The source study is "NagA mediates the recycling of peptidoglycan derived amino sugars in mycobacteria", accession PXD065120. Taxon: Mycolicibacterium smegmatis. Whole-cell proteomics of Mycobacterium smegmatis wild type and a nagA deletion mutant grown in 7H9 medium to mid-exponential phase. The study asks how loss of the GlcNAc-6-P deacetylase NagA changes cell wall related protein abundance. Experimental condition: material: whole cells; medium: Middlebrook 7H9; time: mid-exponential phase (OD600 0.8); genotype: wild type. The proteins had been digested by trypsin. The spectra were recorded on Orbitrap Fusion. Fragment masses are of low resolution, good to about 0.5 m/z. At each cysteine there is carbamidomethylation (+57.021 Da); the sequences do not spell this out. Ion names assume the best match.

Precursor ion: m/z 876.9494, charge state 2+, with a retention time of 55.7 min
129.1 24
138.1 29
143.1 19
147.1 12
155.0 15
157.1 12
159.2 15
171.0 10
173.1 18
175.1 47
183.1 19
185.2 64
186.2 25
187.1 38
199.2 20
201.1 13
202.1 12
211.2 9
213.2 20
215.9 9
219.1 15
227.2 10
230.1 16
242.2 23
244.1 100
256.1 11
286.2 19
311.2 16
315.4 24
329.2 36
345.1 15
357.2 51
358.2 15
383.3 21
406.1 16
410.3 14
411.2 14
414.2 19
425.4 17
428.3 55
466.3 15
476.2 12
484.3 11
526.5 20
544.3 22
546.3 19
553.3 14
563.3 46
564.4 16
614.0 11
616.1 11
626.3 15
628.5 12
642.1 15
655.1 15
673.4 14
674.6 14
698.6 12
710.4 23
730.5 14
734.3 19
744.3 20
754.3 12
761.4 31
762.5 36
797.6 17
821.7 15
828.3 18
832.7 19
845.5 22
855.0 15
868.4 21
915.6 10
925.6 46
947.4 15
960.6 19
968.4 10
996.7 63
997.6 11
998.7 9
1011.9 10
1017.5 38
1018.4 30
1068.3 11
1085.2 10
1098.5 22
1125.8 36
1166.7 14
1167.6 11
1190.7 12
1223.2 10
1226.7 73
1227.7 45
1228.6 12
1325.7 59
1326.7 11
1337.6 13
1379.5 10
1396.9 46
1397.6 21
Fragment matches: 147.1 (y1), 466.3 (y3), 563.3 (y4), 710.4 (y5), 925.6 (y8), 996.7 (y9), 1125.8 (y10), 1226.7 (y11), 614.0 (y11^2), 1325.7 (y12), 1396.9 (y13), 187.1 (b2), 244.1 (b3), 357.2 (b4), 428.3 (b5), 628.5 (b7), 1190.7 (b13), 129.1 (y1-18), 286.2 (y2-17), 546.3 (y4-17), 410.3 (b5-18), 358.2 (b4 M+1), 564.4 (y4 M+1), 997.6 (y9 M+1), 1227.7 (y11 M+1), 1326.7 (y12 M+1)
Proposed peptides:
- DAGIAVTEAGSAFPYRK, 99%
PTMs: none; Elemental formula: C78H121N21O25; Monoisotopic mass: 1751.8842 Da; Mass error: -0.0 ppm; Matched intensity: 40%; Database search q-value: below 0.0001; Organism: Mycolicibacterium smegmatis; Neutral mass: 1751.884 Da; Residues whose order the peaks leave open: D1-A2, G10-A12, Y15-R16